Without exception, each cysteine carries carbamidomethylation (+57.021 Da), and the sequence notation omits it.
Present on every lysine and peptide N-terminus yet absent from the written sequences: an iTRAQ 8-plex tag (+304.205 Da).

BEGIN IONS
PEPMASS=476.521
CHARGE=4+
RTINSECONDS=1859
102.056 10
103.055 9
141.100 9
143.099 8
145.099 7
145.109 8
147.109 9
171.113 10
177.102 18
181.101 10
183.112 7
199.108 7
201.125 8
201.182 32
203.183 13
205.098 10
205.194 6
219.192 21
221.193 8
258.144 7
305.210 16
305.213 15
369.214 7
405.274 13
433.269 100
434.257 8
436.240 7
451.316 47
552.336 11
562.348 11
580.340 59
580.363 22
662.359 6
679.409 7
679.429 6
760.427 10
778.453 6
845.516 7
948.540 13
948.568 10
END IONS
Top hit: QFPTIGFEVEK - 99%
Mods: only the fixed ones
Explained intensity: 63%
Neutral mass: 1902.055 Da
Fragment assignments:
433.269 b1
580.340 b2
451.316 y1
580.363 y2
177.102 GF-CO internal
305.213 cleaved tag
948.540 b6
405.274 a1
562.348 y2-H2O
552.336 a2
760.427 b4-H2O
205.098 GF internal
171.113 IG internal
102.056 immonium E
199.108 PT internal
369.214 PTIG internal
679.429 y3
778.453 b4

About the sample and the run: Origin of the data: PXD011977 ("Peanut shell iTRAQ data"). Source species: Arachis hypogaea. Sample conditions: run type: fraction series; material: shell; extract: high-pH reversed-phase peptide fraction; itraq channels: mixed treatment conditions. The proteins were cleaved with trypsin. Instrument | TripleTOF 5600.